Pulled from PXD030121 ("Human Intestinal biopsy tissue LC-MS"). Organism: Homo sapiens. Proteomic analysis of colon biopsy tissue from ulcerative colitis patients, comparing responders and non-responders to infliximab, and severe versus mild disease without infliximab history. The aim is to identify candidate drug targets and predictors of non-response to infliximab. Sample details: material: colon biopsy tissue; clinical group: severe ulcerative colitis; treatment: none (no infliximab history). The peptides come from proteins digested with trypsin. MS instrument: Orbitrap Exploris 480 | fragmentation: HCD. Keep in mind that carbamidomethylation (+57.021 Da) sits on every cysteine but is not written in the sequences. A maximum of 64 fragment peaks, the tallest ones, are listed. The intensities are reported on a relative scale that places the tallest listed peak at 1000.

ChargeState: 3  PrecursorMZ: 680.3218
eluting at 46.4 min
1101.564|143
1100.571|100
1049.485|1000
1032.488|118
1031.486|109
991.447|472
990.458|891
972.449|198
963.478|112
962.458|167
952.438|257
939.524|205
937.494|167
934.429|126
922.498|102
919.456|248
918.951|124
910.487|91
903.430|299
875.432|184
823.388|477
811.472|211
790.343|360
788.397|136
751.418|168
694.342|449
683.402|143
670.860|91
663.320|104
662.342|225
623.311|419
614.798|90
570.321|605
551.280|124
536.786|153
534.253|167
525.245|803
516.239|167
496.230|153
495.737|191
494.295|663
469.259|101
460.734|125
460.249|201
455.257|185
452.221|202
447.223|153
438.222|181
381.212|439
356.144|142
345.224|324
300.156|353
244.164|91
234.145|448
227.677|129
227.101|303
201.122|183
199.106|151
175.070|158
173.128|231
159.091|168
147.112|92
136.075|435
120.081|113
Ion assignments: y9 at 1049.485, b9 at 990.458, y9^2 at 525.245, y7 at 823.388, y6 at 694.342, imm(Y) at 136.075, y5 at 623.311, b7 at 790.343, y3 at 345.224, int(PE) at 227.101, b8 at 903.430, y8 at 952.438, y16^2 13C at 919.456, int(LS-CO) at 173.128, b8^2 at 452.221, y4 at 460.249, b9-H2O at 972.449, b9^2 at 495.737, a8 at 875.432, int(LS) at 201.122, y9-H2O^2 at 516.239, y17^2 at 962.458, a2 at 175.070, int(PE-CO) at 199.106, int(PEE) at 356.144, y8-H2O at 934.429, y16^2 at 918.951, y9-H2O 13C at 1032.488, y9-H2O at 1031.486
Peptide candidates: {"DSGYRPNLSPEEAYDLGR": "99%"}
Molecular formula: C87H131N25O32; Monoisotopic mass: 2037.9392 Da; Precursor mass error: +2.1 ppm; Share of listed intensity explained: 56%; Protein: Proteasome subunit beta type-8 (PSMB8, P28062); Location: 212-229; Taxon: Homo sapiens; Measured neutral mass: 2037.944 Da; Peptide ends: one end was not made by the enzyme